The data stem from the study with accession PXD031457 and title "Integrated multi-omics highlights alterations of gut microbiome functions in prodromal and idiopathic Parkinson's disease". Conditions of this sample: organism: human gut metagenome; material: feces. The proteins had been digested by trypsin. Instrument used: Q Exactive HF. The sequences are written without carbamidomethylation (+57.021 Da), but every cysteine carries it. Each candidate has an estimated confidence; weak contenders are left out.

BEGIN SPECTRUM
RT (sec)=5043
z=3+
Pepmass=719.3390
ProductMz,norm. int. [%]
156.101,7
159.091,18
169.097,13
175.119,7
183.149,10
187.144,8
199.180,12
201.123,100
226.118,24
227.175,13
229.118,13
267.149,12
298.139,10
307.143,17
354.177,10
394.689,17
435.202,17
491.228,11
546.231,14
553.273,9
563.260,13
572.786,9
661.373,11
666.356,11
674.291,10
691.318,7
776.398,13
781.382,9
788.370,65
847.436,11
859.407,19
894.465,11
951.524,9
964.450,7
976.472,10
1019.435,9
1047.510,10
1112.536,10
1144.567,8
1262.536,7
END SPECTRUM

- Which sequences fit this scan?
  - DISGLTHGIGWCAPQQGACK [firm, 99%]

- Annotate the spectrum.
  159.091 immonium W, 169.097 int. AP, 201.123 a2, 226.118 int. PQ, 229.118 b2, 298.139 b3-H2O, 307.143 y2, 354.177 int. PQQ, 394.689 y7++, 435.202 y4, 546.231 y5-NH3, 563.260 y5, 674.291 y6-NH3, 691.318 y6, 781.382 b8, 788.370 y7, 859.407 y8, 894.465 b9, 964.450 y18++, 1019.435 y9, 1262.536 y11

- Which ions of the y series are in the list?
  y2, y4, y5, y6, y7, y8, y9, y11 and y18.